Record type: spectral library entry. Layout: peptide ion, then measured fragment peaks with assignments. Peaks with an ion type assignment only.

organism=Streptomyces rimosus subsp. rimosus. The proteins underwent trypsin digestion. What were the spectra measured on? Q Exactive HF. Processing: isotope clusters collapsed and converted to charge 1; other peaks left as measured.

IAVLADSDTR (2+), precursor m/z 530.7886
(74.061 7%) [imm T]
(86.097 100%) [imm L/I]
(112.087 6%) [imm R-NH3]
(143.118 28%) [internal AV-CO]
(157.134 24%) [a2]
(158.092 10%) [y1-NH3]
(171.113 13%) [internal AV]
(175.119 48%) [y1]
(185.129 63%) [b2]
(185.165 16%) [internal VL-CO]
(213.160 9%) [internal VL]
(276.167 45%) [y2]
(284.197 24%) [b3]
(478.226 18%) [y4]
(593.256 19%) [y5]
(664.289 49%) [y6]
(777.374 46%) [y7]
(876.444 25%) [y8]
(947.481 13%) [y9]
Confidence: fairly high

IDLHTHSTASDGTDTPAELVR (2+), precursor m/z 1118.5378
(175.118 38%) [y1]
(479.263 18%) [b4]
(516.315 46%) [y4]
(580.311 45%) [b5]
(684.408 27%) [y6]
(785.454 100%) [y7]
(804.401 23%) [b7]
(947.952 25%) [y18^2]
(1004.494 51%) [y19^2]
(1058.543 83%) [y10]
(1109.546 57%) [precursor-H2O^2]
(1178.545 32%) [b11]
(1260.604 18%) [y12]
(1331.644 23%) [y13]
(1432.691 54%) [y14]
(1451.655 20%) [b14]
(1519.742 57%) [y15]
(1656.809 64%) [y16]
(1757.806 40%) [y17]
Confidence: fairly high

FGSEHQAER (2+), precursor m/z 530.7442
(102.055 2%) [imm E]
(110.072 30%) [imm H]
(112.087 6%) [imm R-NH3]
(120.081 69%) [imm F]
(145.061 3%) [internal GS]
(158.092 3%) [y1-NH3]
(175.120 41%) [y1]
(177.102 8%) [a2]
(205.097 17%) [b2]
(217.081 3%) [internal SE]
(249.099 6%) [internal EH-H2O]
(266.125 4%) [internal HQ]
(267.109 4%) [internal EH]
(274.120 7%) [b3-H2O]
(292.130 8%) [b3]
(304.161 5%) [y2]
(375.200 18%) [y3]
(376.179 5%) [y6-H2O^2]
(385.184 6%) [y6^2]
(428.701 16%) [y7^2]
(485.249 6%) [y4-H2O]
(486.238 5%) [y4-NH3]
(503.260 32%) [y4]
(521.741 4%) [precursor-H2O^2]
(640.318 100%) [y5]
(686.298 4%) [b6]
(769.356 8%) [y6]
(838.382 9%) [y7-H2O]
(856.393 16%) [y7]
(895.399 8%) [y8-H2O]
(913.417 81%) [y8]
Confidence: high

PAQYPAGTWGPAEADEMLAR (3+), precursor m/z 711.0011
(155.082 27%) [internal GP]
(159.092 44%) [imm W]
(169.097 25%) [b2]
(175.119 39%) [y1]
(226.119 33%) [internal PAG]
(297.156 47%) [b3]
(432.225 11%) [a4]
(460.221 30%) [b4]
(490.285 16%) [y4]
(619.326 37%) [y5]
(685.331 10%) [b7]
(734.351 29%) [y6]
(768.367 24%) [b8-H2O]
(786.377 17%) [b8]
(805.388 73%) [y7]
(934.430 61%) [y8]
(1005.468 49%) [y9]
(1011.469 13%) [b10-H2O]
(1029.481 14%) [b10]
(1102.520 100%) [y10]
(1159.544 51%) [y11]
Confidence: high